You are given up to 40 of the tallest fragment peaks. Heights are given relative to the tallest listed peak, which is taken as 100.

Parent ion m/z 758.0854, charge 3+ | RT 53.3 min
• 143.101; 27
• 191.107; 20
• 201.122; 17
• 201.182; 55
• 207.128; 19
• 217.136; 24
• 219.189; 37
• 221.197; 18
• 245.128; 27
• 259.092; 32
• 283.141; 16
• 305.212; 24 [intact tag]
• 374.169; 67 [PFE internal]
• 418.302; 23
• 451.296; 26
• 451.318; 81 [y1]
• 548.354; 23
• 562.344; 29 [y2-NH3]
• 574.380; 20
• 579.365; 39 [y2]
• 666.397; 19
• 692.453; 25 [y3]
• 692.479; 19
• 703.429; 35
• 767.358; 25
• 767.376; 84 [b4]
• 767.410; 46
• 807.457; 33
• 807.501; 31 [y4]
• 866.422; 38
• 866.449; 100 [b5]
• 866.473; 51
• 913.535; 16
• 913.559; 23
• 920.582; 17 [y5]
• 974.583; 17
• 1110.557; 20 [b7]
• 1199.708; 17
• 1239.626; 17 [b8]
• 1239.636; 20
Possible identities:
#1 (itraq8)-EAFDVPFELIDLQK(itraq8), 99%
Matched intensity: 42%; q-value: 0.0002; Precursor neutral mass: 2271.234 Da; Residues whose order the peaks leave open: E1-D4, P6-F7
Probably mixed in: (itraq8)-LGVEPLVFELDEMGPQGPQLQK(itraq8)/4 at m/z 758.91, with 574.38 -> b3; 703.43 -> b4; 913.56 -> b6; 974.58 -> y6

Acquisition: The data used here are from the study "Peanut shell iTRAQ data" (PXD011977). The sample comes from Arachis hypogaea. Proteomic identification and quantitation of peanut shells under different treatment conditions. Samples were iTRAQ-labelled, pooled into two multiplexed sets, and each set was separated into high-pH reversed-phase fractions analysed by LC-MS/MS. Recorded for this sample: run type: fraction series; material: shell; extract: high-pH reversed-phase peptide fraction; itraq channels: mixed treatment conditions. Cleaved with trypsin. The mass spectrometer used for acquisition was TripleTOF 5600.